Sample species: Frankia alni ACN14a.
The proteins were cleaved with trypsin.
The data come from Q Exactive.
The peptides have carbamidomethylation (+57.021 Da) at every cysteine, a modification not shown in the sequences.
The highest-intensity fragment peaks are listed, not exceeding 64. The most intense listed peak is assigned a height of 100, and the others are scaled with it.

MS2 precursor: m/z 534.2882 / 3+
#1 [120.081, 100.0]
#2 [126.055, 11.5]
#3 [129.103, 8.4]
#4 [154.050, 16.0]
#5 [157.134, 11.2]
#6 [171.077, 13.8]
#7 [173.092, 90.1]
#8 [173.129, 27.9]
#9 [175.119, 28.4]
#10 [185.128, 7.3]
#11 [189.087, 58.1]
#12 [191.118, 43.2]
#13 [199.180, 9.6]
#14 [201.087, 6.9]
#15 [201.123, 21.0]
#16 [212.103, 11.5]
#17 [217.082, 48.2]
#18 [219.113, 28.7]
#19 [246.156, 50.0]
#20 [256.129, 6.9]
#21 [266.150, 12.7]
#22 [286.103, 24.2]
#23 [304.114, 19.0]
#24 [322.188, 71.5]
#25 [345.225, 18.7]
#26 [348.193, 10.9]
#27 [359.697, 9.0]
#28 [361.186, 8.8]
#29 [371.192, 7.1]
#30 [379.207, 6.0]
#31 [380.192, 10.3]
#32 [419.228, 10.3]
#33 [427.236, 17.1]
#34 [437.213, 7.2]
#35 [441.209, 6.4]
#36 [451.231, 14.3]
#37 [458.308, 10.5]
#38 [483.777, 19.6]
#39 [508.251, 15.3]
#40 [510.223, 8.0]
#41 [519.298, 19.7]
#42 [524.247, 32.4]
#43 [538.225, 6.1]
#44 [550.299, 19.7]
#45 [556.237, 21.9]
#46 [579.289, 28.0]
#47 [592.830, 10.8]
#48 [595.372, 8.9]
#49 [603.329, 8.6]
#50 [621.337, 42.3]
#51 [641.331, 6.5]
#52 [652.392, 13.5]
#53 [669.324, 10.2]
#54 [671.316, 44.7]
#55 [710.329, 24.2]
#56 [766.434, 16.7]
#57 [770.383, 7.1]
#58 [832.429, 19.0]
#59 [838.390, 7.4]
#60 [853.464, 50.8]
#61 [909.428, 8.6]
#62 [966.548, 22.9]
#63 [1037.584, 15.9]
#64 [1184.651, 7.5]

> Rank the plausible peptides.
1. SESLFALSNGHIGLR (almost certain)

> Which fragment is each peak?
* 175.119 = y1
* 345.225 = y3
* 458.308 = y4
* 595.372 = y5
* 652.392 = y6
* 766.434 = y7
* 853.464 = y8
* 427.236 = y8^2
* 966.548 = y9
* 483.777 = y9^2
* 1037.584 = y10
* 519.298 = y10^2
* 1184.651 = y11
* 592.830 = y11^2
* 217.082 = b2
* 304.114 = b3
* 286.103 = b3-H2O
* 189.087 = a2
* 348.193 = int. SLF
* 419.228 = int. SLFA
* 120.081 = Imm-F
Further peaks fit a co-eluting peptide: ELHAVAPNVFSDFR (3+), giving y2 322.188, b3 380.192, y3 437.213, b4 451.231, y4 524.247, b5 550.299, b6 621.337, y5 671.316, y6 770.383, b8 832.429